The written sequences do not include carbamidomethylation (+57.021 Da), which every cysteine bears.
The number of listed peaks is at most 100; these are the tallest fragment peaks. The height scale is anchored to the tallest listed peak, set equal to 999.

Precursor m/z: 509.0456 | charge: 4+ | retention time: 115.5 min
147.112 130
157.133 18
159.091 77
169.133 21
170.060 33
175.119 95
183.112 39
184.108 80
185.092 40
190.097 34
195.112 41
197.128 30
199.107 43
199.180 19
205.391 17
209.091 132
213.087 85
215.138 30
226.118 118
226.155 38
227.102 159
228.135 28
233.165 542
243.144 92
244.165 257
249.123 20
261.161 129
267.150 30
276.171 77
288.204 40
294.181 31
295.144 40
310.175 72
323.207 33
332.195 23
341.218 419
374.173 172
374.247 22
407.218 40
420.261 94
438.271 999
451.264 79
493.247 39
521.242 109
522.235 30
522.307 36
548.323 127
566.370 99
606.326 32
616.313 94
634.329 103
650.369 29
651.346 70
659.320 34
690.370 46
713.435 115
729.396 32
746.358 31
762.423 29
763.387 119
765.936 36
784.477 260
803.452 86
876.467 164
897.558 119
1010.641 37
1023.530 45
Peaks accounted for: y1 +K = 147.11 | y2 +P = 244.17 | y3 +P = 341.22 | y4 +P = 438.27 | y5 +K = 566.37 | y6 +F = 713.44 | y7 +A = 784.48 | y8 +L = 897.56 | y9 +L = 1010.64 | y13++ = 765.94 | b2 +FI = 261.16 | b6 = 729.40 | b7 +F = 876.47 | b8 +F = 1023.53 | y2-H2O = 226.16 | y3-H2O = 323.21 | y4-H2O = 420.26 | b4-H2O++ = 243.14 | a2 = 233.17 | int PP = 195.11 | int PE-CO = 199.11 | int PE-H2O = 209.09 | int PE = 227.10 | int IN = 228.14 | int FF-CO = 267.15 | int FK = 276.17 | int FF = 295.14 | int LAF = 332.20 | int PEF = 374.17 | int FLL = 374.25 | int PEFF = 521.24
Proposed peptides: {"FINKPEFFLLAFKPPPK": "99%"}
Mods: none
Matched intensity: 70%
Observed mass: 2032.153 Da
Stretches of unproven order: F1-I2, N3-K4, P5-E6

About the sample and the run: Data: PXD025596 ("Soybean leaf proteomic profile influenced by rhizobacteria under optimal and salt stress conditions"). Species sampled: Glycine max. Conditions of this sample: material: leaf; setting: growth chamber, vermiculite; time: 28 days after planting. For digestion, trypsin was used. Note that the instrument was Q Exactive HF.